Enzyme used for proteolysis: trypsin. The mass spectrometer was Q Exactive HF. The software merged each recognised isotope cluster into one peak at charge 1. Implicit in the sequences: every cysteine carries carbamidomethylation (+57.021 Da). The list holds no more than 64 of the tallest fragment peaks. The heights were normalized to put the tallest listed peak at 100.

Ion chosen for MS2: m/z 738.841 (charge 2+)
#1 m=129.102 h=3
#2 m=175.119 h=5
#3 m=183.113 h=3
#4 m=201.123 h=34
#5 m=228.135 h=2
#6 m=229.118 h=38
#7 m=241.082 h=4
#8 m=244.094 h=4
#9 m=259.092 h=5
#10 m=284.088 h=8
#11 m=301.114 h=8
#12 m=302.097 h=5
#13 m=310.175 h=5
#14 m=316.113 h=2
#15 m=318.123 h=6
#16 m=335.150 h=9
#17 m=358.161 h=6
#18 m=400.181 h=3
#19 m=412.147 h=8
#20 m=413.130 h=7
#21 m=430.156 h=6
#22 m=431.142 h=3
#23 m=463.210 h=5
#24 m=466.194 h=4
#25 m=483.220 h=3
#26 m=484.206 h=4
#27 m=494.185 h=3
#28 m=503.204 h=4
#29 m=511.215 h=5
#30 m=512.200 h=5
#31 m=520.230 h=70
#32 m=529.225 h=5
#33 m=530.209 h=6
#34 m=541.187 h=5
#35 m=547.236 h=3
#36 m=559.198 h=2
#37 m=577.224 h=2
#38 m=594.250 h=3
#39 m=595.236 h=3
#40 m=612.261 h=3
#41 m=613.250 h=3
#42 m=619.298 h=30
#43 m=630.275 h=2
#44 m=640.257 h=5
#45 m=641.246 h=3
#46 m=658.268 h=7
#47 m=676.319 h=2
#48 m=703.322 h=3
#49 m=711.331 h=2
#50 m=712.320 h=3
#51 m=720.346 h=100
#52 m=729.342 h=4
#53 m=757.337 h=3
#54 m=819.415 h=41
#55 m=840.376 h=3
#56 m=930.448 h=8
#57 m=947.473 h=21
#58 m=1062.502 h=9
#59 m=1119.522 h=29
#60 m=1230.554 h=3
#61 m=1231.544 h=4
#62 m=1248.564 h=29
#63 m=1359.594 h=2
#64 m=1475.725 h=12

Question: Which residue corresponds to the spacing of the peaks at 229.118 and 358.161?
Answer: Difference 129.043, in line with glutamate (E) (residue mass 129.043).

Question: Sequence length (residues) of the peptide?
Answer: Residue count: 13.

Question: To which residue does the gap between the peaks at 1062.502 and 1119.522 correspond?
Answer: The difference is 57.020, which corresponds to glycine (G), residue mass 57.021.

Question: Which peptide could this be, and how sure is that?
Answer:
  VEEGDQVTVGQCR - 0.99

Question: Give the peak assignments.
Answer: 175.119 -> y1, 201.123 -> a2, 228.135 -> internal QV, 229.118 -> b2, 241.082 -> internal EE-H2O, 244.094 -> internal DQ, 259.092 -> internal EE, 284.088 -> internal EGD-H2O, 301.114 -> internal GDQ, 302.097 -> internal EGD, 316.113 -> internal EEG, 318.123 -> y2-NH3, 335.150 -> y2, 358.161 -> b3, 400.181 -> internal GDQV, 430.156 -> internal EGDQ, 431.142 -> internal EEGD, 463.210 -> y3, 503.204 -> y4-NH3, 512.200 -> b5-H2O, 520.230 -> y4, 530.209 -> b5, 619.298 -> y5, 630.275 -> a6, 640.257 -> b6-H2O, 641.246 -> b6-NH3, 658.268 -> b6, 703.322 -> y6-NH3, 720.346 -> y6, 729.342 -> a7, 757.337 -> b7, 819.415 -> y7, 840.376 -> b8-H2O, 930.448 -> y8-NH3, 947.473 -> y8, 1062.502 -> y9, 1119.522 -> y10, 1230.554 -> y11-H2O, 1231.544 -> y11-NH3, 1248.564 -> y11, 1359.594 -> y12-H2O

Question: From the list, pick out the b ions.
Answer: b2, b3, b5, b6 and b7.